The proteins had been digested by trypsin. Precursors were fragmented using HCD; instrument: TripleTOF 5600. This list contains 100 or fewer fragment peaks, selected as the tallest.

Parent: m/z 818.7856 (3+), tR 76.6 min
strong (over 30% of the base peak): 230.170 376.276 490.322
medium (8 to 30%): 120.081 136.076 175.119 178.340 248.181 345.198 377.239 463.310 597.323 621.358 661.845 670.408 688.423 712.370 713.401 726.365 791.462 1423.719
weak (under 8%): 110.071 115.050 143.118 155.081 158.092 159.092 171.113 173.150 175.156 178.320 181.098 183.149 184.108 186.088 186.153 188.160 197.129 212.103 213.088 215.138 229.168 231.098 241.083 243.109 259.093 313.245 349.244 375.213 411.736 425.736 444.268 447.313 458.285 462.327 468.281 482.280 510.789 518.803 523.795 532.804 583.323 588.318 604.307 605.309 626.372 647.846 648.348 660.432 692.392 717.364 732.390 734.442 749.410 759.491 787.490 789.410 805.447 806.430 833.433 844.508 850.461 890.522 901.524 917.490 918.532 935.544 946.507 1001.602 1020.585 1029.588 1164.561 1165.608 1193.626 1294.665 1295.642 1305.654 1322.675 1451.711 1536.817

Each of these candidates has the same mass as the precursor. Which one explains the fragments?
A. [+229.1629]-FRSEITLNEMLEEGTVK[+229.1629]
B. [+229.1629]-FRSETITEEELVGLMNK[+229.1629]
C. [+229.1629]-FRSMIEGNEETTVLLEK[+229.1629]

Best fit: B

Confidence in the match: 99%
Fragment matches: {"y1 +K[+229.1629]": 376.28, "y2 +N": 490.32, "y3 +M": 621.36, "y4 +L": 734.44, "y5 +G": 791.46, "y6 +V": 890.52, "b1 +[+229.1629]-F": 377.24, "b4 +RSE": 749.41, "b4²⁺": 375.21, "b5 +T": 850.46, "b5²⁺": 425.74, "b6²⁺ +I": 482.28, "b7²⁺ +T": 532.80, "b8 +E": 1193.63, "b8²⁺": 597.32, "b9 +E": 1322.68, "b9²⁺": 661.85, "b10 +E": 1451.71, "b10²⁺": 726.37, "b14²⁺": 917.49, "b4-NH3": 732.39, "b5-NH3": 833.43, "b6-NH3": 946.51, "b7-H2O²⁺": 523.80, "b8-H2O²⁺": 588.32, "b9-NH3": 1305.65, "b10-H2O²⁺": 717.36, "a1": 349.24, "a10": 1423.72, "imm. F": 120.08, "intact tag": 230.17}